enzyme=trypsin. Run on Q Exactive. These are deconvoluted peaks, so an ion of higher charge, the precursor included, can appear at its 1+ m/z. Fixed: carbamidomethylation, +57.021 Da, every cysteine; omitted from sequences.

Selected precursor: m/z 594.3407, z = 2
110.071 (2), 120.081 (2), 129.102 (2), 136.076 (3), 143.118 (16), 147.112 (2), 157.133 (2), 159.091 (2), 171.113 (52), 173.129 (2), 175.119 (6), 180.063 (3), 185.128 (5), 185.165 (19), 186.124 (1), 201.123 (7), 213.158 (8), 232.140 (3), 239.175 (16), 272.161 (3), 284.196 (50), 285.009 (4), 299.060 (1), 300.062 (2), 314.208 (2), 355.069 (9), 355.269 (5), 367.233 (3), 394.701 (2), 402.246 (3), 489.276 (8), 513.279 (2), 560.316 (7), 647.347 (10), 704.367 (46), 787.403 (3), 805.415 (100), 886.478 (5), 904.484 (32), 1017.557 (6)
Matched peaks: 805.415 [y(9)] | 171.113 [b(2)] | 284.196 [b(3)] | 704.367 [y(8)] | 904.484 [y(10)] | 185.165 [internal LV-CO] | 143.118 [a(2)] | 647.347 [y(7)] | 213.158 [internal LV] | 489.276 [y(5)] | 201.123 [internal VT] | 560.316 [y(6)] | 175.119 [y(1)] | 886.478 [y(10)-H2O] | 185.128 [internal AL] | 787.403 [y(9)-H2O] | 232.140 [y(2)] | 402.246 [y(4)] | 157.133 [internal AL-CO] | 314.208 [internal LVT] | 394.701 [y(9)-NH3²⁺] | 173.129 [internal VT-CO]
Peptide call: VALVTGSASGIGR, probability 0.99
PTMs: none | Molecular formula: C50H90N16O17 | Monoisotopic mass: 1186.6670 Da | Share of listed intensity explained: 85% | Bonds covered: 10 of 12 | Precursor neutral mass: 1186.667 Da | Order not fixed by the main ion series: V1-A2, G10-I11